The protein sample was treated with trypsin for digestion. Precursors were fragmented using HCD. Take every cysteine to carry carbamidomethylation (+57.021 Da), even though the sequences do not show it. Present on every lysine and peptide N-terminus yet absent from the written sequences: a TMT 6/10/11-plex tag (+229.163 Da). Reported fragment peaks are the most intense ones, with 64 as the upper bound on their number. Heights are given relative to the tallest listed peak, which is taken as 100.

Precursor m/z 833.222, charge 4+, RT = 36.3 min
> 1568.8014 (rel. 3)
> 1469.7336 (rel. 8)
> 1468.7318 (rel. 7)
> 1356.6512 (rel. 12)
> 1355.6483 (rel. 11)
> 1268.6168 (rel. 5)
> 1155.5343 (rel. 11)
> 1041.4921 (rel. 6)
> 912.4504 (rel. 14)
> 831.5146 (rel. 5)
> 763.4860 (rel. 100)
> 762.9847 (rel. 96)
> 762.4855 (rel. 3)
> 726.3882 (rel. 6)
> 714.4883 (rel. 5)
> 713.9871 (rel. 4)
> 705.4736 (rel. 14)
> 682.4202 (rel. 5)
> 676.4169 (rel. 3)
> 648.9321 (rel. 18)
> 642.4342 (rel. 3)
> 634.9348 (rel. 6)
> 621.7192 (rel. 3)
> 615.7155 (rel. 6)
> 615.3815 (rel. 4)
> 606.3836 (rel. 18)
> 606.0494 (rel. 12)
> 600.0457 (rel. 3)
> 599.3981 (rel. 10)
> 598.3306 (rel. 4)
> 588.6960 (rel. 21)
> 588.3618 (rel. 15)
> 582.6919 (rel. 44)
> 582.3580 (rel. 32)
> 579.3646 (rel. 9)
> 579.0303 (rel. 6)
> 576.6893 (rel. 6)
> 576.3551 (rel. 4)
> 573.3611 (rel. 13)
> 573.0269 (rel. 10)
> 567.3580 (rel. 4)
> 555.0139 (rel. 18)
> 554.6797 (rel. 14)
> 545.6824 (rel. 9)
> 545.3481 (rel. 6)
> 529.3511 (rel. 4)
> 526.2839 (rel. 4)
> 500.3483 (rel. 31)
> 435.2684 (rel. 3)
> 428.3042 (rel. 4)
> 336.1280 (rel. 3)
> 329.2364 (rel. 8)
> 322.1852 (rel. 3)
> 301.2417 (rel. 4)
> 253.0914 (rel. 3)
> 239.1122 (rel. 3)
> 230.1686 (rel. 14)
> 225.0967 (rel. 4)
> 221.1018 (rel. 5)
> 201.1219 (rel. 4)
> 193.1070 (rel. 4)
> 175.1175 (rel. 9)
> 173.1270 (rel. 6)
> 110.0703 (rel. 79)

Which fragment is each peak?
110.0703 H immonium, 173.1270 int(VT-CO), 175.1175 y1, 201.1219 int(VT), 221.1018 int(HT-H2O), 225.0967 int(DH-CO), 230.1686 intact tag, 239.1122 int(HT), 253.0914 int(DH), 301.2417 a1, 322.1852 y2, 329.2364 b1, 428.3042 b2, 435.2684 y3, 500.3483 b5++, 526.2839 int(PTVLD), 529.3511 b3, 554.6797 b11+++, 555.0139 b11+++ 13C, 588.3618 b12+++, 588.6960 b12+++ 13C, 598.3306 y4, 599.3981 b7++, 642.4342 b4, 648.9321 b8++, 705.4736 b9++, 726.3882 y5, 762.9847 b10++, 763.4860 b10++ 13C, 831.5146 b11++, 912.4504 y7, 1041.4921 y8, 1155.5343 y9, 1268.6168 y10, 1355.6483 y11, 1356.6512 y11 13C, 1468.7318 y12, 1469.7336 y12 13C

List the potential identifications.
VVTLKPTVLDHTVISLNEGEQYLFR [0.99]